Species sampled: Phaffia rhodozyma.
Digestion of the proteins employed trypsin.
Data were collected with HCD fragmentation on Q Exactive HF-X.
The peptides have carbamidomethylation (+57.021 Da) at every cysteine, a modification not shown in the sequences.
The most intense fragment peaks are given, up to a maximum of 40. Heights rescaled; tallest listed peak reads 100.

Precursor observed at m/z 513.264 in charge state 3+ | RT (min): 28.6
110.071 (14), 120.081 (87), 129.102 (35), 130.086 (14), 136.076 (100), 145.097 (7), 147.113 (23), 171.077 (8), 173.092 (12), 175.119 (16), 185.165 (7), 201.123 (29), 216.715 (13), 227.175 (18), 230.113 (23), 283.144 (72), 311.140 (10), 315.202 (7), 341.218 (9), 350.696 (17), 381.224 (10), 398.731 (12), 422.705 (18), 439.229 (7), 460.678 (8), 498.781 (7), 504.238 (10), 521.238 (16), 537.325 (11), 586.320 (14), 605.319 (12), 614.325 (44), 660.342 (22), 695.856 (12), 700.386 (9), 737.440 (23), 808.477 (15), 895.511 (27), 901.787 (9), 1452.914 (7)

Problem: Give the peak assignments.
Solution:
  110.07 immonium H
  120.08 immonium F
  129.10 y1-H2O+
  130.09 y1-NH3+
  136.08 immonium Y
  147.11 y1+
  201.12 int. SI
  283.14 a2+
  311.14 b2+
  381.22 y3+
  498.78 y9++
  537.33 y4+
  605.32 y12-H2O++
  614.33 y12++
  695.86 y13++
  737.44 y6+
  808.48 y7+
  895.51 y8+

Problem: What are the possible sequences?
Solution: FYGSSTSASIRPHK
Assignment confidence: 99%

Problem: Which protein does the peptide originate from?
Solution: AAA-type ATPase (A0A0F7SQ95), residues 455 to 468.

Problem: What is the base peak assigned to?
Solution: mz=136.076; ion=immonium Y; description=the immonium ion of tyrosine

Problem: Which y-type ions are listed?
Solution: y1, y3, y4, y6, y7, y8, y9, y12 and y13.

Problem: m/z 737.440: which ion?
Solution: Ion y6+ is the peak at m/z 737.440: the last 6 residues (SIRPHK), charge 1+.